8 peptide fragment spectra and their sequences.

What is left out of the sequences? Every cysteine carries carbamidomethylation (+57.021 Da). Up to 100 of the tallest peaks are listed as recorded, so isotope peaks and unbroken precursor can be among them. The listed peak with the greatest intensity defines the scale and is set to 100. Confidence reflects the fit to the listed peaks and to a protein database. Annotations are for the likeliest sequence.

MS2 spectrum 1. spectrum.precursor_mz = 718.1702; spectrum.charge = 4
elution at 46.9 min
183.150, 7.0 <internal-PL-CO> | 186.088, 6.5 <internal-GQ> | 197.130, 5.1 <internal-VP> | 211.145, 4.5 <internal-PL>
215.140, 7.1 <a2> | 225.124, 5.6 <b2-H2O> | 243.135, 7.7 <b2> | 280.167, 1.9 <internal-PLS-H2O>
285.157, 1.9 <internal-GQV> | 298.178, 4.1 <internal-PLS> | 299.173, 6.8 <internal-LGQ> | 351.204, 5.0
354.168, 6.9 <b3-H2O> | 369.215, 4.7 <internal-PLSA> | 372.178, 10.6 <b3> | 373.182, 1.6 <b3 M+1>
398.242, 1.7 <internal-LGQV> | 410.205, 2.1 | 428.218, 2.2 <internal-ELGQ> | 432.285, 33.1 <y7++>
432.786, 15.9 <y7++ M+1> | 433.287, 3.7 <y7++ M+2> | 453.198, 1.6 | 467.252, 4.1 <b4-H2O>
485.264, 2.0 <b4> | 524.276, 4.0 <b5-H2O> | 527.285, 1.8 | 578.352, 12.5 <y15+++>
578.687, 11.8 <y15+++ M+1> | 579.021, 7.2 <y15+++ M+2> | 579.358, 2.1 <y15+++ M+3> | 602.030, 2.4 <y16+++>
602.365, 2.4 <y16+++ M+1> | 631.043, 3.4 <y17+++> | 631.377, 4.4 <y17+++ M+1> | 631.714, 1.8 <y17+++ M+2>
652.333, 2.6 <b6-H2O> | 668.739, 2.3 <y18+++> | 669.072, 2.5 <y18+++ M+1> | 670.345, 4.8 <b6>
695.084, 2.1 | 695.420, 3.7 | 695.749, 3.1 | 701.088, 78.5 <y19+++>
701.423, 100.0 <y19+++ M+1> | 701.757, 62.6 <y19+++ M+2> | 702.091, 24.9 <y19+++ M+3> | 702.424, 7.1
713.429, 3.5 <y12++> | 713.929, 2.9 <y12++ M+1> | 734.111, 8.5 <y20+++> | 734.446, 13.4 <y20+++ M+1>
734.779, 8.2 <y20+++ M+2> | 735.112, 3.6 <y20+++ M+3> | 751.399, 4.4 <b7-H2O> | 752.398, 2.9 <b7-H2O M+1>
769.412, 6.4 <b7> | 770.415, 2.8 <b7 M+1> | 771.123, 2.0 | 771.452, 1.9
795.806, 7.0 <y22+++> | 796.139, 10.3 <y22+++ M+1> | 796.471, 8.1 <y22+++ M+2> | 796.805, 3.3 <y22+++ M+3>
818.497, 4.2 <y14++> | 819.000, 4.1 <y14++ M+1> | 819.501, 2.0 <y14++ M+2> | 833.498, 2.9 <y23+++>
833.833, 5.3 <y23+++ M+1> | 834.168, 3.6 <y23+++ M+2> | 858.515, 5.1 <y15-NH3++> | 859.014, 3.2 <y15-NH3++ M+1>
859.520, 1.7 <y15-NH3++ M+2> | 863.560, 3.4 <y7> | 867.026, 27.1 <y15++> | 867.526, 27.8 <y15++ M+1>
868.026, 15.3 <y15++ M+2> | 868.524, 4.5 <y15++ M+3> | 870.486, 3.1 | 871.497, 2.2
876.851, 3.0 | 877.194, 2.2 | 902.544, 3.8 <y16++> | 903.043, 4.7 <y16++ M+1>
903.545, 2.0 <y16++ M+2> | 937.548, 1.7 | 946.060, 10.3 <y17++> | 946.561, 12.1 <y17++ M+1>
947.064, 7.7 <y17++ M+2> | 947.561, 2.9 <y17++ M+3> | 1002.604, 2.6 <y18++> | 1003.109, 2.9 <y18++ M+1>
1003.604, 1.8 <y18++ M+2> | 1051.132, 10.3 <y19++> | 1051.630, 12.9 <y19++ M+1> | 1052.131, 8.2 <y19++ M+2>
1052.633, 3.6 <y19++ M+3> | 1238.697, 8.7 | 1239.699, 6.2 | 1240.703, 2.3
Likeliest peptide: ELELGQVPLSAPPLPPRPDLPPRKPR, 99%
Modifications: none; Chemical formula: C131H217N37O35; Theoretical neutral mass: 2868.6338 Da; Matched intensity: 93%; Protein match: E3 ubiquitin-protein ligase CBL-C (CBLC, Q9ULV8); Neutral mass: 2868.652 Da

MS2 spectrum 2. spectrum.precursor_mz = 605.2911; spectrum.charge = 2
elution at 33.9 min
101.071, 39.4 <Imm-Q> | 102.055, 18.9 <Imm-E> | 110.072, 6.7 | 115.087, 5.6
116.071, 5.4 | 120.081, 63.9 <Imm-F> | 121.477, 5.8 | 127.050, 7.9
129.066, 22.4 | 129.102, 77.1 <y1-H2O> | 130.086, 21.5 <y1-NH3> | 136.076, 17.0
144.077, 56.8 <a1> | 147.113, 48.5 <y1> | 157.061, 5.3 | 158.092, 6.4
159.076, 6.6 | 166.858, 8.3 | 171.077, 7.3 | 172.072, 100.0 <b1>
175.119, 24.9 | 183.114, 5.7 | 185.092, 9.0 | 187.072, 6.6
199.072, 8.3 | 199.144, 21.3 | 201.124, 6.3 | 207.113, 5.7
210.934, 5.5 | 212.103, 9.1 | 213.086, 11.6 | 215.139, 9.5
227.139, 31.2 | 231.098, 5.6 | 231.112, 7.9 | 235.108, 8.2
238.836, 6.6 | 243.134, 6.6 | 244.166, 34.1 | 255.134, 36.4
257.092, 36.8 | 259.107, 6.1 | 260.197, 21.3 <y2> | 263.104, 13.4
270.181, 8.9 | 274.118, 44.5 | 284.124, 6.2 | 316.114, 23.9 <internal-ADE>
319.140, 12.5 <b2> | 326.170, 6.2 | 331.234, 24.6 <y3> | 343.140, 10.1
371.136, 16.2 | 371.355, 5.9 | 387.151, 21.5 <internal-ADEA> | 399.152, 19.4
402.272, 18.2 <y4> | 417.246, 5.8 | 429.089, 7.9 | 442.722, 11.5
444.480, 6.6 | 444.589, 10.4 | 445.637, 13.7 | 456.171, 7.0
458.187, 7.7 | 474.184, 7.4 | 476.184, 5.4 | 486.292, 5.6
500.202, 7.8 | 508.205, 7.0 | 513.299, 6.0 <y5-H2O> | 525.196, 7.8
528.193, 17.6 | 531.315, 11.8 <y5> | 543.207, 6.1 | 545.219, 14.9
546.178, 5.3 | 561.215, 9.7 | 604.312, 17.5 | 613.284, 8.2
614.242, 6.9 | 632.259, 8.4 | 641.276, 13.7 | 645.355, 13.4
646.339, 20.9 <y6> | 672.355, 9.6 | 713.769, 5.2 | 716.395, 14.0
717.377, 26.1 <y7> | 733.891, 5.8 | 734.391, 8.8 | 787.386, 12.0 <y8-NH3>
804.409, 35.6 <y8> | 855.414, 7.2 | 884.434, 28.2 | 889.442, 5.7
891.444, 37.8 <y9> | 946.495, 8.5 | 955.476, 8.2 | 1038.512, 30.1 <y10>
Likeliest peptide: (carb)-QFSSADEAALK, 99%
Modifications: carbamylation on the N-terminus; Chemical formula: C51H80N14O20; Theoretical neutral mass: 1208.5673 Da; Matched intensity: 45%; Protein match: Methylcrotonoyl-CoA carboxylase beta chain, mitochondrial (MCCC2, Q9HCC0); Neutral mass: 1208.568 Da

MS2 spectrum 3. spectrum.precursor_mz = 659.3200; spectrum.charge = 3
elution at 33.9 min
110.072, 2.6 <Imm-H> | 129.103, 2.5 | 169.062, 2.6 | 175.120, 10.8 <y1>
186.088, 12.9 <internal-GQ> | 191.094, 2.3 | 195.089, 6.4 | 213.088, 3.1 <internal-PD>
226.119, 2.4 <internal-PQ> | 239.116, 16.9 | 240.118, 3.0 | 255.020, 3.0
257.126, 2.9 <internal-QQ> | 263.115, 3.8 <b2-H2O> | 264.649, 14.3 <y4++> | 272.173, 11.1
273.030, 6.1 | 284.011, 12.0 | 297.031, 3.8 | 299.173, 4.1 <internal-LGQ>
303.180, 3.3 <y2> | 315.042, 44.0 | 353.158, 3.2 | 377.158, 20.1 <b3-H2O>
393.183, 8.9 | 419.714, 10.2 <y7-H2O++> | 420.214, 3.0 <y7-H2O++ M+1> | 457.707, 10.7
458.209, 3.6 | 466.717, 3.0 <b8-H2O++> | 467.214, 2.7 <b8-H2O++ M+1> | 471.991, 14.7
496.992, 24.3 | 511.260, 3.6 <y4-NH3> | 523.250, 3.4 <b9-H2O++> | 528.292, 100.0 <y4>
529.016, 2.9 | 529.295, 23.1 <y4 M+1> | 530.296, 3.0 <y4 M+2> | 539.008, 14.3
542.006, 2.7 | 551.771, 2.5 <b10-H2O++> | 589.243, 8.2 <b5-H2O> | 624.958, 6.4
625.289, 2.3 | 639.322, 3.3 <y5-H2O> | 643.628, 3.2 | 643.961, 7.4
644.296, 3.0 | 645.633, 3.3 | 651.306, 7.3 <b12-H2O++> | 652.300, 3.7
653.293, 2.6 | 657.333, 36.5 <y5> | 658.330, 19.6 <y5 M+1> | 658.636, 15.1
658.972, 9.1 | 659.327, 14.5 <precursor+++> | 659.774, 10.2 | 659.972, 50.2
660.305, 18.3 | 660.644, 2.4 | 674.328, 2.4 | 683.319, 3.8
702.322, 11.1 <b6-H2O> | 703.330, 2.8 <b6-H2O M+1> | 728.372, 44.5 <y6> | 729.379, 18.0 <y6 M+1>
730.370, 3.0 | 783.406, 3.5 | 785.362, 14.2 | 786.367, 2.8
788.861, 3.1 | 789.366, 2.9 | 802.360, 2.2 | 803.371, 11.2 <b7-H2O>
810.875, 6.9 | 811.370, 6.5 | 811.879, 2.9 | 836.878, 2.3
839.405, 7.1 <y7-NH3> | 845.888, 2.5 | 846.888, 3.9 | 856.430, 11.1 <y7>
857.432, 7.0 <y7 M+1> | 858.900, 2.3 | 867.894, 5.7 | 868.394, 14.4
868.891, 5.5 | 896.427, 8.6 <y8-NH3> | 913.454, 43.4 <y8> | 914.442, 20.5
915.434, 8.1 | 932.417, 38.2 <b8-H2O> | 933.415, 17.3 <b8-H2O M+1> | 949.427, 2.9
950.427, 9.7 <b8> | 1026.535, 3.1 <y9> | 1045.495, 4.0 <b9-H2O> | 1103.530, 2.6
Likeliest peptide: (ac)-THNPDLTELGQAEPQQR, 90%
Modifications: acetylation on the N-terminus; Chemical formula: C82H130N26O31; Theoretical neutral mass: 1974.9395 Da; Matched intensity: 55%; Protein match: E3 ubiquitin-protein ligase CBL-C (CBLC, Q9ULV8); Neutral mass: 1974.938 Da

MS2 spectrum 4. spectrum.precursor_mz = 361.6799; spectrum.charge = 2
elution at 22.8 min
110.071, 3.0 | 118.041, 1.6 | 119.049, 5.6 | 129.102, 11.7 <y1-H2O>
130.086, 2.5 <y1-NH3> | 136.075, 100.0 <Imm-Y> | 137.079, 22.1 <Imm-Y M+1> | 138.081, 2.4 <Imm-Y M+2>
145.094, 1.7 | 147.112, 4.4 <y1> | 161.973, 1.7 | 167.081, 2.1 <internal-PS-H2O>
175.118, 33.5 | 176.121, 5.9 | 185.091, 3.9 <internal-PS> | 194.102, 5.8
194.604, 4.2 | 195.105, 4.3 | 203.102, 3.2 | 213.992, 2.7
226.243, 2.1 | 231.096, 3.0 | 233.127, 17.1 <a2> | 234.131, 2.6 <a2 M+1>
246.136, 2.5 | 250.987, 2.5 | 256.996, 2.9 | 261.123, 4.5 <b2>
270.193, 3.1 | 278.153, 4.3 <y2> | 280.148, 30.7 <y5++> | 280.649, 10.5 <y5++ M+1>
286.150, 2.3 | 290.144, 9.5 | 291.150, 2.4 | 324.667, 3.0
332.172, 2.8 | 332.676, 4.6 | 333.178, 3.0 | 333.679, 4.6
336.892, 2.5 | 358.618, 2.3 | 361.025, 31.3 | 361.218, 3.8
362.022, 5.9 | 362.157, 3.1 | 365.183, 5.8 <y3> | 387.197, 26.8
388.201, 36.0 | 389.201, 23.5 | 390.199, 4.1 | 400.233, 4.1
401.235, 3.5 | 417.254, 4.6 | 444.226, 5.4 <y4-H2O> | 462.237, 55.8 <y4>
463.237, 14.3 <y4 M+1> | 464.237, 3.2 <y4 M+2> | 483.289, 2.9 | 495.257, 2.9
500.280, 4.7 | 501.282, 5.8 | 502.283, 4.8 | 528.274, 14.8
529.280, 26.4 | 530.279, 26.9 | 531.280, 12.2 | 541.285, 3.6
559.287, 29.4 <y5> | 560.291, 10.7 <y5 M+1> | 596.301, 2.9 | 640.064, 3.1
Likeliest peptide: YPPSMK, 99%
Modifications: none; Chemical formula: C33H51N7O9S; Theoretical neutral mass: 721.3469 Da; Matched intensity: 47%; Protein match: RING finger and SPRY domain-containing protein 1 (RSPRY1, Q96DX4); Neutral mass: 721.345 Da

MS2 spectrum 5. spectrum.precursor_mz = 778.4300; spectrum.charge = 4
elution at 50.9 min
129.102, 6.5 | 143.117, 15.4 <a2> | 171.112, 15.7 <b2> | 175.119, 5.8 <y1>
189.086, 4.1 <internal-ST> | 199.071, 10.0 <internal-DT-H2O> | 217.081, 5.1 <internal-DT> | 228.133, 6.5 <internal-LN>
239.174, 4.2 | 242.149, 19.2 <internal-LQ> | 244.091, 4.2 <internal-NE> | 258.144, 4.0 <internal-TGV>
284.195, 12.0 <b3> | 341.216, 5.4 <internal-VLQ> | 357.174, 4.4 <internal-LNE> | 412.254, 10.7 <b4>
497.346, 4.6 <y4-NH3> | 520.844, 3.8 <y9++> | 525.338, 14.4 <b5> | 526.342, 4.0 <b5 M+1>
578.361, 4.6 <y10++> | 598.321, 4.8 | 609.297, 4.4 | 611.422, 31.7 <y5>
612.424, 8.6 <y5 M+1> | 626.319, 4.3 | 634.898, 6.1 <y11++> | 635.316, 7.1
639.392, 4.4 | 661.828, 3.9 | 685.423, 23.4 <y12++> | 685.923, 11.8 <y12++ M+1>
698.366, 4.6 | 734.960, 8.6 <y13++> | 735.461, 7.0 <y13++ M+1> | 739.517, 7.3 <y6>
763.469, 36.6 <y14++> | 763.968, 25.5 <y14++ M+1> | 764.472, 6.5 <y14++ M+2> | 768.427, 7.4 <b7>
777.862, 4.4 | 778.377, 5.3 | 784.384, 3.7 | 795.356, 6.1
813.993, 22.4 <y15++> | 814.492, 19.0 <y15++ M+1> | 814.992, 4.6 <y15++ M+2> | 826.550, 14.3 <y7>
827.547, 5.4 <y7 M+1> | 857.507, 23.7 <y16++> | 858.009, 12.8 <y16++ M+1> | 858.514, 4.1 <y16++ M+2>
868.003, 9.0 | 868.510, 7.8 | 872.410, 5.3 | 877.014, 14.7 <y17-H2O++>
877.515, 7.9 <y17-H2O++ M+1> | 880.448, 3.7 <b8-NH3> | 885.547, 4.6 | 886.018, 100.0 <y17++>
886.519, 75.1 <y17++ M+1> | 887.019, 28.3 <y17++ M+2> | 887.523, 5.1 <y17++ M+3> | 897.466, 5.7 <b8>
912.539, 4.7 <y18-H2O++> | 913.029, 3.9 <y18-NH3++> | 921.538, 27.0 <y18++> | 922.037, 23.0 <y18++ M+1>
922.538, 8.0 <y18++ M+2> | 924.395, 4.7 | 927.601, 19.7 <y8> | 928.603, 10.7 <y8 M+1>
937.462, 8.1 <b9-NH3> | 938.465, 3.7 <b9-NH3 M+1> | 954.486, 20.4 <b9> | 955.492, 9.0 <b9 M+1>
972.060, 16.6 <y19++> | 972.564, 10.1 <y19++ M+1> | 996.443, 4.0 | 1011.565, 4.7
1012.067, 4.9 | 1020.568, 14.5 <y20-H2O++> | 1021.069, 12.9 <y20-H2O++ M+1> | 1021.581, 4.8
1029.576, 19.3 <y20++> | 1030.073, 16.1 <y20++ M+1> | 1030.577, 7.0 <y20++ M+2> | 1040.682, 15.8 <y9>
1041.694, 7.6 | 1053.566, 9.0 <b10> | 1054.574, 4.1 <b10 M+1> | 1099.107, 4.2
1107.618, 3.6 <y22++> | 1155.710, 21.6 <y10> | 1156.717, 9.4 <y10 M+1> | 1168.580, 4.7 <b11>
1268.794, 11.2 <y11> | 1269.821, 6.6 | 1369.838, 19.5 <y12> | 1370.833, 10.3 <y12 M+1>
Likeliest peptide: AVLQLNEEGVDTAGSTGVTLN(deam)LTSKPIILR, 99%
Modifications: deamidation on N21; Chemical formula: C135H232N36O47; Theoretical neutral mass: 3109.6871 Da; Matched intensity: 89%; Protein match: Corticosteroid-binding globulin (SERPINA6, P08185); Neutral mass: 3109.691 Da

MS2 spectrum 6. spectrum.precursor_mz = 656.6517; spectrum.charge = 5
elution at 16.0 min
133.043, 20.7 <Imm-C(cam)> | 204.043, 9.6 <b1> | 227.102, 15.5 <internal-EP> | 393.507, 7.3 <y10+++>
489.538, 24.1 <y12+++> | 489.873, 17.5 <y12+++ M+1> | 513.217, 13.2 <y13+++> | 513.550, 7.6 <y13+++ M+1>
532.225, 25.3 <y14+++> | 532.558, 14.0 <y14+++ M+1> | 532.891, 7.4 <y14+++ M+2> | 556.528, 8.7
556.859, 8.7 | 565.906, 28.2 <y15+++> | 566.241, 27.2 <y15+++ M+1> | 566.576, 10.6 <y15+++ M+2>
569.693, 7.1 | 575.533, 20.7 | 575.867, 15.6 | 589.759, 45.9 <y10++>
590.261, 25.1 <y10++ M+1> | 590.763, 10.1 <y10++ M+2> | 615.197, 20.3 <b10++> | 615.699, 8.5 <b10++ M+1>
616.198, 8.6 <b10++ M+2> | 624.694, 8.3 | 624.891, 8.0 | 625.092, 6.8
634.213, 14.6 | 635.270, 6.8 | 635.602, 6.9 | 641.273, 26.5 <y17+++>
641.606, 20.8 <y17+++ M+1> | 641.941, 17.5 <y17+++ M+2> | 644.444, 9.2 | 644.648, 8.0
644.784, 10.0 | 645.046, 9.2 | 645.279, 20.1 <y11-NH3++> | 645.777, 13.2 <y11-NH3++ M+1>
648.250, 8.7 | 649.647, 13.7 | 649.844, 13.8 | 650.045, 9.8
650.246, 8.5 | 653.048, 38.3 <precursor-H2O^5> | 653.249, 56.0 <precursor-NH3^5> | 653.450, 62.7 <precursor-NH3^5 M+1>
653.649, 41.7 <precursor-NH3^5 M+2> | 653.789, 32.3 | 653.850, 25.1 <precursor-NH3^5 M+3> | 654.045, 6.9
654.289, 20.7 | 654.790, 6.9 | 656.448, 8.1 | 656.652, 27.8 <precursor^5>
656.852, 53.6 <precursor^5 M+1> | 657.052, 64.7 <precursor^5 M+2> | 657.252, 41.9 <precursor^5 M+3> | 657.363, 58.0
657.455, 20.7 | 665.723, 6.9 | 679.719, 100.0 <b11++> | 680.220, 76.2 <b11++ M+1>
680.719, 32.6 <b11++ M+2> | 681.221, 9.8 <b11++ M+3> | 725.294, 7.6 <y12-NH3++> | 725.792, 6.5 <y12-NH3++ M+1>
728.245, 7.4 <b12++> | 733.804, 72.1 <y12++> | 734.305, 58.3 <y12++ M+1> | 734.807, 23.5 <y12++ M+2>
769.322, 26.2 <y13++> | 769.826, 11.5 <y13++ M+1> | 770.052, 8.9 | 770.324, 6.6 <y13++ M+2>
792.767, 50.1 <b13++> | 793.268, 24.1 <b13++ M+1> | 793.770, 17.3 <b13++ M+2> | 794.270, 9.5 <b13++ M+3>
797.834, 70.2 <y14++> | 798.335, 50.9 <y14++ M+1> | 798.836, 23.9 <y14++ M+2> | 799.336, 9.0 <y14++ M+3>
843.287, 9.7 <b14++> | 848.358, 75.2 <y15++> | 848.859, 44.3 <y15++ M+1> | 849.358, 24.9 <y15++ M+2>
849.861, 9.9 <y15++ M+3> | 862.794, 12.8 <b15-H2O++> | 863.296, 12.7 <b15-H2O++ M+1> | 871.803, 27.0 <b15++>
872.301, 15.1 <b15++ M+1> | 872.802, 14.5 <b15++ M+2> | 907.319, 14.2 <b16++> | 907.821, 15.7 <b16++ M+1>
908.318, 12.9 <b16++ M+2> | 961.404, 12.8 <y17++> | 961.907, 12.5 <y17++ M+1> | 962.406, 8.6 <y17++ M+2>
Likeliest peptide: (carb)-CSCHGHSEACEPETGACQGCQHHTEGPR, 99%
Modifications: carbamylation on the N-terminus; Chemical formula: C124H187N47O49S5; Theoretical neutral mass: 3278.2189 Da; Matched intensity: 83%; Protein match: Basement membrane-specific heparan sulfate proteoglycan core protein (HSPG2, P98160); Neutral mass: 3278.222 Da

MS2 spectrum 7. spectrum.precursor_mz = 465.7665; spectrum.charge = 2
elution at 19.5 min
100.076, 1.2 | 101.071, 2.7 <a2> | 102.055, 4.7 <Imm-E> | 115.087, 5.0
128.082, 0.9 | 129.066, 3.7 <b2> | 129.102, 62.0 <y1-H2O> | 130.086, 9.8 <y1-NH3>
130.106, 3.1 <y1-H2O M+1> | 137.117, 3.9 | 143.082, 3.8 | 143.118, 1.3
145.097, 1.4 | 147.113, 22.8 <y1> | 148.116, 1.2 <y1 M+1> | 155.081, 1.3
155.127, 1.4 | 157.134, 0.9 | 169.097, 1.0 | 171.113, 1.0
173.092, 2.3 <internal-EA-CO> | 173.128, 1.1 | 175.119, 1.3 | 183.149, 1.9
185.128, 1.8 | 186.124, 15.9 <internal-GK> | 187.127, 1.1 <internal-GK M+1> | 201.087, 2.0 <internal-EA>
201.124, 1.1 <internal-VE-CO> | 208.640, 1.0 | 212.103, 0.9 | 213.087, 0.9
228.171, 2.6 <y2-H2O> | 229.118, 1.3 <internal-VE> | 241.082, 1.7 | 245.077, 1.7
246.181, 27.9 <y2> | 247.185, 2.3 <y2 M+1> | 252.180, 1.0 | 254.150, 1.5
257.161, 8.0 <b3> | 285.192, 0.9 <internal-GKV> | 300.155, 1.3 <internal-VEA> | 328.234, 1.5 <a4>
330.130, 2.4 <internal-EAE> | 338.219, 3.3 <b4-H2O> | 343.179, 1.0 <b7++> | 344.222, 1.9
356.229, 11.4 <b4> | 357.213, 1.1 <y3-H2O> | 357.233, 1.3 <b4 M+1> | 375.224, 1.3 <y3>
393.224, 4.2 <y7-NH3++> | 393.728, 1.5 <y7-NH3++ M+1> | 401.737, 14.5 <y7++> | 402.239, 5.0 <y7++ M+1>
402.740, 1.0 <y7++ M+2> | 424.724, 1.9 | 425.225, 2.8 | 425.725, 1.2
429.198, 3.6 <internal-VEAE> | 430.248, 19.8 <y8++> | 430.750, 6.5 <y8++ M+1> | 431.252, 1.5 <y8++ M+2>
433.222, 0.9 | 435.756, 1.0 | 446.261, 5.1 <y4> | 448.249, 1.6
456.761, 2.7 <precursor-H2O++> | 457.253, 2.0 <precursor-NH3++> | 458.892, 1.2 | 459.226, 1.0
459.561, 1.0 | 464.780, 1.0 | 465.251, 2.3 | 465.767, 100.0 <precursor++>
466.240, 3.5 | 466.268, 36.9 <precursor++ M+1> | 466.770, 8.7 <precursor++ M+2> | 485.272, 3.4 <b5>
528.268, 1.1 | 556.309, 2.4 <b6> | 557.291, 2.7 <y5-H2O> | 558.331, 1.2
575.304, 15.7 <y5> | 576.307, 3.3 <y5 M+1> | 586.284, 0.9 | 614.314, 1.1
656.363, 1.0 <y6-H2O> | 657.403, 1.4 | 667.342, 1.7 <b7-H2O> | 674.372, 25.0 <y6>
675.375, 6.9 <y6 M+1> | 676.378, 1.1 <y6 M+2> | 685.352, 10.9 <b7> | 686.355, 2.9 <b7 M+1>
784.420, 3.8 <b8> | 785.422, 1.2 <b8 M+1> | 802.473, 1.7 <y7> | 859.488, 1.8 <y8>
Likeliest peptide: AGKVEAEVK, 99%
Modifications: none; Chemical formula: C40H71N11O14; Theoretical neutral mass: 929.5182 Da; Matched intensity: 88%; Protein match: Structural maintenance of chromosomes protein 4 (SMC4, Q9NTJ3); Neutral mass: 929.518 Da

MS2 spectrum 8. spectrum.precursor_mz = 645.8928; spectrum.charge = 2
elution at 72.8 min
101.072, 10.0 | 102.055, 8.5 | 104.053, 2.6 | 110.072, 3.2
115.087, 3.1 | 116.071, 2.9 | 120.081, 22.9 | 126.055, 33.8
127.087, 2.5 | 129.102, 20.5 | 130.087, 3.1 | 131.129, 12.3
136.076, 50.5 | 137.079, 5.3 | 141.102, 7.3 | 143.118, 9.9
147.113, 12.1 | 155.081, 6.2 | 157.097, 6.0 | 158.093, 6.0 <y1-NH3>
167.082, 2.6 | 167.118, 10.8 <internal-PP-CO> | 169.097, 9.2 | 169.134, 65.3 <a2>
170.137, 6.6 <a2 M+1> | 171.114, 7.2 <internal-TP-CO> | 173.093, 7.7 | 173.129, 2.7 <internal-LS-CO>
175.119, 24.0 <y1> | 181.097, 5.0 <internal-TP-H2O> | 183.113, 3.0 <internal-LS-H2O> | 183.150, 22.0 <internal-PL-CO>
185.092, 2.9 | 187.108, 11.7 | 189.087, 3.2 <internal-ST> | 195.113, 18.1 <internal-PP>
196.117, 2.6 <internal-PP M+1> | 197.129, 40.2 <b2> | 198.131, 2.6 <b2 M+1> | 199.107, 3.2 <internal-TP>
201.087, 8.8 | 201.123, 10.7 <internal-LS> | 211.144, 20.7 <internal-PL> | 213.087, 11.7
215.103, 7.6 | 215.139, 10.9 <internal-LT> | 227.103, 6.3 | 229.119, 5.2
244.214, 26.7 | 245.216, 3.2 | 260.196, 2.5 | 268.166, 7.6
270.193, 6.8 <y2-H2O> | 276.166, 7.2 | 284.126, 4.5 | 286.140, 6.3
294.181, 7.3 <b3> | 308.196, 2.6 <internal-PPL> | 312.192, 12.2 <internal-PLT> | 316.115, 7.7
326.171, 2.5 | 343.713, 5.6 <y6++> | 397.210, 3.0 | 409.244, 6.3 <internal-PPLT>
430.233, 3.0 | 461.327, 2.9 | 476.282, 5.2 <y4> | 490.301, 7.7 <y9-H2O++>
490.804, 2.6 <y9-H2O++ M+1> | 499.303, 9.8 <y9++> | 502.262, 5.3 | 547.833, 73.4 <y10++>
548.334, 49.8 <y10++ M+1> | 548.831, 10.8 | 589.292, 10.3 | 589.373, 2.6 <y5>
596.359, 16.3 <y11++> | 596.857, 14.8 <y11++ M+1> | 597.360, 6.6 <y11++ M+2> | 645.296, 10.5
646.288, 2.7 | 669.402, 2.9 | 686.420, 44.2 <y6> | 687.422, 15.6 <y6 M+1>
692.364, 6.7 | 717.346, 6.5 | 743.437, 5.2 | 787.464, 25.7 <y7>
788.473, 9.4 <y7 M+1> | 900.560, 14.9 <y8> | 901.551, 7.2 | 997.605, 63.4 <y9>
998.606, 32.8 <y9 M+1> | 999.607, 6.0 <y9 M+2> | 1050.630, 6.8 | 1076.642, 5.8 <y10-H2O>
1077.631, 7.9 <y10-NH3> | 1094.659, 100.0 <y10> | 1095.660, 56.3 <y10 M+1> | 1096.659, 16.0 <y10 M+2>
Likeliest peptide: VPPPLTPLSTIR, 99%
Modifications: none; Chemical formula: C60H103N15O16; Theoretical neutral mass: 1289.7707 Da; Matched intensity: 67%; Protein match: E3 SUMO-protein ligase EGR2 (EGR2, P11161); Neutral mass: 1289.771 Da

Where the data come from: Species of origin: Homo sapiens. Proteins were cut into peptides with trypsin. Method used for fragmentation: HCD.